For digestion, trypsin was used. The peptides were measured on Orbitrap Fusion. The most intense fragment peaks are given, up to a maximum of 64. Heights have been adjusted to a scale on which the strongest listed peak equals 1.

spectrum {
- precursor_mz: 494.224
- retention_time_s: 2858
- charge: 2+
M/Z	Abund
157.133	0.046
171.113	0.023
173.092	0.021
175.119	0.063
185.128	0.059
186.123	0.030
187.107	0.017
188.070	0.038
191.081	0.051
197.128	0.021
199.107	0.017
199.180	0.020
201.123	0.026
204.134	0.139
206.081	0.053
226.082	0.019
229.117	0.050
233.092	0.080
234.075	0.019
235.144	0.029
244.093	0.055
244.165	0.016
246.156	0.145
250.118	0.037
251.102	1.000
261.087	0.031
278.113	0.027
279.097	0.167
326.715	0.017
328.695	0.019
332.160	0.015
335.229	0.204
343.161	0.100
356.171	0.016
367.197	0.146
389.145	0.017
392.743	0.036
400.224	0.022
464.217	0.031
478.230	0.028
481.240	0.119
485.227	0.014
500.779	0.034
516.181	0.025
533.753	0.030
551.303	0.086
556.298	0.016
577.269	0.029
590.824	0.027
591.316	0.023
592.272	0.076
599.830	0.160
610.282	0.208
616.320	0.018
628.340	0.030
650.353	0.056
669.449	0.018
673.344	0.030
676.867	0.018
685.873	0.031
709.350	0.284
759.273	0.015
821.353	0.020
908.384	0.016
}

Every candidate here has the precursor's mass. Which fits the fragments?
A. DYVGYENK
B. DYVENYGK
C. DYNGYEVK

Answer: B

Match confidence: 99%
Interpreted peaks: 251.102 (a2) | 709.350 (y6) | 610.282 (y5) | 279.097 (b2) | 367.197 (y3) | 204.134 (y2) | 481.240 (y4) | 343.161 (internal VEN) | 592.272 (y5-H2O) | 244.093 (internal EN) | 229.117 (internal VE) | 250.118 (internal NY-CO) | 261.087 (b2-H2O) | 464.217 (y4-NH3) | 186.123 (y2-H2O) | 278.113 (internal NY) | 201.123 (internal VE-CO) | 226.082 (internal EN-H2O) | 187.107 (y2-NH3)